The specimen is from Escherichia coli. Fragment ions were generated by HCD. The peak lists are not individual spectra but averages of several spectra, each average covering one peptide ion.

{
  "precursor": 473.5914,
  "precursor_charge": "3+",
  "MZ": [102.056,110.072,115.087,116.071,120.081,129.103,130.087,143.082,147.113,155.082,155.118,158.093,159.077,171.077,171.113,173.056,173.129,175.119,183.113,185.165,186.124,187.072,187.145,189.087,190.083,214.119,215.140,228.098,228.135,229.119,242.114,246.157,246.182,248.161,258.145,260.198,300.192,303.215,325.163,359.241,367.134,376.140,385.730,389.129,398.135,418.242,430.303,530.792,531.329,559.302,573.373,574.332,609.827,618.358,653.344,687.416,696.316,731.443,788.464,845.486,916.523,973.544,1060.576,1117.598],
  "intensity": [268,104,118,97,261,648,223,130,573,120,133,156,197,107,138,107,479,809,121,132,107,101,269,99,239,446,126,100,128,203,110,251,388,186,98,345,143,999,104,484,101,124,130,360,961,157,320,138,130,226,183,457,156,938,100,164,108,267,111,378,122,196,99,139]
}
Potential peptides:
1) LSTGSGANISIDKR: 99%
Molecular formula: C58H103N19O22
Calculated monoisotopic mass: 1417.7525 Da
Peak identities:
mz,ion
175.119,y1
303.215,y2
418.242,y3
531.329,y4
618.358,y5
731.443,y6
845.486,y7
916.523,y8
973.544,y9
1060.576,y10
530.792,y10²⁺
1117.598,y11
559.302,y11²⁺
609.827,y12²⁺
653.344,y13²⁺
158.093,y1-NH3
183.113,b2-H2O
173.129,a2